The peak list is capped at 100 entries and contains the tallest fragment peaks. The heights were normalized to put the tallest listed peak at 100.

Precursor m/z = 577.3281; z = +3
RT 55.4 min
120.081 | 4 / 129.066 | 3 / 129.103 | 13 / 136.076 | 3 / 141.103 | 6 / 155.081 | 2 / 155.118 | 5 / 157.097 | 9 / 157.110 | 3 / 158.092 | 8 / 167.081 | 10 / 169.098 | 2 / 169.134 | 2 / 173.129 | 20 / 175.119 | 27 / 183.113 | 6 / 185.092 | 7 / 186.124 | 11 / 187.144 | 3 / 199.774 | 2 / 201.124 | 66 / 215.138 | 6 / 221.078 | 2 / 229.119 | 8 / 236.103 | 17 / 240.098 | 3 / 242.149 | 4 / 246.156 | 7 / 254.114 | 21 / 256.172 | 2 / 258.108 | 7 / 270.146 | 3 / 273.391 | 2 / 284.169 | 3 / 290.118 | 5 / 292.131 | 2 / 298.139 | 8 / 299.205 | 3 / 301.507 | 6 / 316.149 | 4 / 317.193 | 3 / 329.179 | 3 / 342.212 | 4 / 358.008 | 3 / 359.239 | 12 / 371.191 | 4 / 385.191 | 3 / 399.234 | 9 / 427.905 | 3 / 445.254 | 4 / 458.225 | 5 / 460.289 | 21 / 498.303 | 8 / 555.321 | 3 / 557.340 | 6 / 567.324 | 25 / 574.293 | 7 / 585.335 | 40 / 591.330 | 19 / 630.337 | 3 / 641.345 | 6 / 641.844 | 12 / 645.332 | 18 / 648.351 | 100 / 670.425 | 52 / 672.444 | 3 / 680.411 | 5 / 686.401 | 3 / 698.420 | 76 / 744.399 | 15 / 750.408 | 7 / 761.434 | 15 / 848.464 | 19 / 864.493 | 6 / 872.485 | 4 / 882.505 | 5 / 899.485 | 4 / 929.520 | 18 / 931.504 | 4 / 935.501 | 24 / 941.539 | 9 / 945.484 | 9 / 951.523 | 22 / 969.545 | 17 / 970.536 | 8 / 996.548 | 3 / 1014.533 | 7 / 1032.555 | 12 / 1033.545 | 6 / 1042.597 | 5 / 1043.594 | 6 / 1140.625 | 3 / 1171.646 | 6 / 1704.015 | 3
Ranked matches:
#1 RLEVSLPSSLGMTLAR: 99%
Mods: none
Cleavages seen: 13 of 15
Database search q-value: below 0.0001
Protein match: biotin carboxylase (OGH68_23045, A0ABY6IAS3)
Protein's organism: Streptomyces peucetius
Neutral mass: 1728.962 Da
Peak identities: 648.35 y6; 698.42 b6; 201.12 int(SL); 670.43 a6; 585.34 b5; 175.12 y1; 567.32 b5-18; 935.50 y9; 951.52 b9-18; 460.29 y4; 173.13 int(SL-28); 848.46 y8; 591.33 y5; 969.55 b9; 744.40 y7-17; 761.43 y7; 1032.56 y10; 359.24 y3; 167.08 int(PS-18); 941.54 a9; 157.10 int(PS-28); 399.23 b3; 229.12 int(EV); 158.09 y1-17; 498.30 b4; 298.14 int(EVS-18); 246.16 y2; 185.09 int(PS); 1014.53 y10-18; 864.49 b8-18; 183.11 int(SL-18); 557.34 a5; 215.14 int(TL); 882.51 b8; 680.41 b6-18; 290.12 int(GMT); 342.21 y3-17; 316.15 int(EVS); 630.34 y6-18; 187.14 int(TL-28); 284.17 b5-18^2+; 157.11 y1-18

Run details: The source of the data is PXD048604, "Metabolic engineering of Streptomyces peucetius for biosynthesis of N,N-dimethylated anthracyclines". The sample was prepared from Streptomyces peucetius subsp. caesius. Biomass lysed in SDS buffer, chloroform-methanol precipitation, RapiGest, DTT/iodoacetamide, trypsin digestion, StageTip C18 desalting; nanoLC (HSS T3 C18) on Q Exactive HF, positive DDA, MaxQuant LFQ. The digesting enzyme was trypsin. Data were collected with HCD fragmentation on Q Exactive HF.